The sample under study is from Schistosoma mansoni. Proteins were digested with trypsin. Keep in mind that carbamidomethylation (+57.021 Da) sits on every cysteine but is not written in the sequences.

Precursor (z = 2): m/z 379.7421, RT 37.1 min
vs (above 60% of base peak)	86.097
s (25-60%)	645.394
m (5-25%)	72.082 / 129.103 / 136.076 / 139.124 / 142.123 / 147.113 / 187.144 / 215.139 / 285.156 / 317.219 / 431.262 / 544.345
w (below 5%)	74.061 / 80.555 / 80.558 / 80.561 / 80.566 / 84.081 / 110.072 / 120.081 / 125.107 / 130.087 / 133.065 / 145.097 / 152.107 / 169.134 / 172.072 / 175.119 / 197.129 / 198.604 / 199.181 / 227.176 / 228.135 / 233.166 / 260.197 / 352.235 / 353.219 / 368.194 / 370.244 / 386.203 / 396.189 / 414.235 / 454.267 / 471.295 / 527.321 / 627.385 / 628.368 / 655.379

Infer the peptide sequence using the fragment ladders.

The precursor sits at m/z 379.7421 with charge 2+, so the neutral mass is 757.470 Da.

For the y series, read from the C-terminus and start from water plus a proton (19.018):
y1 147.113: +128.095 = K
y2 260.197: +113.084 = L/I
y3 317.219: +57.022 = G
y4 431.262: +114.043 = N
y5 544.345: +113.083 = L/I
y6 645.394: +101.049 = T
Last y ion to whole peptide (MH+): 113.08 = L/I

The peptide matched here is LTLNGLK; its mass is calculated as 757.470 Da. Caveat: nothing in these steps tells L from I.

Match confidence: 99%
What each peak is:
m/z 74.061: immonium T
m/z 84.081: immonium K-NH3
m/z 86.097: immonium L/I
m/z 129.103: y1-H2O
m/z 130.087: y1-NH3
m/z 147.113: y1
m/z 172.072: int(NG)
m/z 187.144: a2
m/z 197.129: b2-H2O
m/z 215.139: b2
m/z 228.135: int(LN)
m/z 260.197: y2
m/z 285.156: int(LNG)
m/z 317.219: y3
m/z 386.203: int(TLNG)
m/z 414.235: y4-NH3
m/z 431.262: y4
m/z 527.321: y5-NH3
m/z 544.345: y5
m/z 627.385: y6-H2O
m/z 628.368: y6-NH3
m/z 645.394: y6